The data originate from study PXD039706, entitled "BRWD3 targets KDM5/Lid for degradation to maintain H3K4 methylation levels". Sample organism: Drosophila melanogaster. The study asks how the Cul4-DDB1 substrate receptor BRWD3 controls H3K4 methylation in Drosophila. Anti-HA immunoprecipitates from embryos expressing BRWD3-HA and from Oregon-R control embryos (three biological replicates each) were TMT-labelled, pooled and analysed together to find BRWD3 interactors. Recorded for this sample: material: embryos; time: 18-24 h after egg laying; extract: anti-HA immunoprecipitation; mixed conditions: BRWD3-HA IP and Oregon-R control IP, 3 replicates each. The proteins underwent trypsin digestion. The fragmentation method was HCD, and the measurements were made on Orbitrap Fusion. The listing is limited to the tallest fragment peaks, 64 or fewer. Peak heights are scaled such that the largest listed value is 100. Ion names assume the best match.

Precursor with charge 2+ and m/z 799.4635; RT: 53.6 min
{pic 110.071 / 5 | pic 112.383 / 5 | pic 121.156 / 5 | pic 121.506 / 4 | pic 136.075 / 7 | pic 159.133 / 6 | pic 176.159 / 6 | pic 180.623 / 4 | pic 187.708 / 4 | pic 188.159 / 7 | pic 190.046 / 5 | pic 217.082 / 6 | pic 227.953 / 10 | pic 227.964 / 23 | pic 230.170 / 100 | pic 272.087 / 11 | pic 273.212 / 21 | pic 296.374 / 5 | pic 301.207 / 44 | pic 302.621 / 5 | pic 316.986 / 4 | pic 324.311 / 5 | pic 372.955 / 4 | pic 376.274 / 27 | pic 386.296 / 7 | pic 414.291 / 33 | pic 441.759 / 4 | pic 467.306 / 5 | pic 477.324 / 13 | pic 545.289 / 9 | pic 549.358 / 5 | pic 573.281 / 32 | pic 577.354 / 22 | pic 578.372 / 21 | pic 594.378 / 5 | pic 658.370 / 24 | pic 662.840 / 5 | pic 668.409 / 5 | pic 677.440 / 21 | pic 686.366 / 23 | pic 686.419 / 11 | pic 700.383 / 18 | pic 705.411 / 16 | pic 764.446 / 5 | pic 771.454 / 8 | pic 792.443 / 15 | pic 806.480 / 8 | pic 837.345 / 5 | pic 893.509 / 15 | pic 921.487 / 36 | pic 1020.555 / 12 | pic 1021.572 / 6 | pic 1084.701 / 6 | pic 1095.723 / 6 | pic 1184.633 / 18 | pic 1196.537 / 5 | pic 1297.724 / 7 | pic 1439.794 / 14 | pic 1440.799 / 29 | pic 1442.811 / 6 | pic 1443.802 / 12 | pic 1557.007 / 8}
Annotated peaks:
Imm-Y: 136.075
int. SE: 217.082
whole tag: 230.170
a1: 273.212
b1: 301.207
y1: 376.274
a2: 386.296
b2: 414.291
y2: 477.324
a3: 549.358
b3: 577.354
y3: 578.372
y4: 677.440
b4: 705.411
a5: 764.446
b5: 792.443
y5: 806.480
y6: 893.509
b6: 921.487
b7: 1020.555
y7: 1021.572
y8: 1184.633
y9: 1297.724
Candidate: [+229.1629]-ALYQSEVTTK[+229.1629] (confidence 99%)
Modifications: a TMT 6/10/11-plex tag on the N-terminus and a TMT 6/10/11-plex tag on K10 | Molecular formula: C66[13C]8H122N14[15N]2O22 | Theoretical neutral mass: 1596.9129 Da | Mass error: -0.3 ppm | Intensity explained: 56% | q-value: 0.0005 | Neutral mass: 1596.912 Da | Cleavage: one end was not made by the enzyme | Order not fixed by the main ion series: none